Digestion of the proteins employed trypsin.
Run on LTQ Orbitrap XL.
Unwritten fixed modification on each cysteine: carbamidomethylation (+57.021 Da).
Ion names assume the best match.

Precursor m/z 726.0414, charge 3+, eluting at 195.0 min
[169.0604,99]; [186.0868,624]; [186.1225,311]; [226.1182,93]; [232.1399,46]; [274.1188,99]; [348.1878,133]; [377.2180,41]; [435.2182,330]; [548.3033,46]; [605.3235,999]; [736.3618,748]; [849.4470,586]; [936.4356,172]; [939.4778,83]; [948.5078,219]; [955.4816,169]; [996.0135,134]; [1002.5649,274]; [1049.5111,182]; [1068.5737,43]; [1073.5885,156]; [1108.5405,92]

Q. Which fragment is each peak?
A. b2-17 (169.0604), b2 (186.0868), y2-18 (186.1225), int IC (274.1188), y4 (348.1878), y5 (435.2182), y6 (548.3033), y7 (605.3235), y8 (736.3618), y9 (849.4470), y18^2 (939.4778), y10 (948.5078), b9 (955.4816), y19^2 (996.0135), b10 (1068.5737), y11 (1108.5405)

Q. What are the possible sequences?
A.
#1 ANLDINKGEICVLMGLSGSGK: 0.99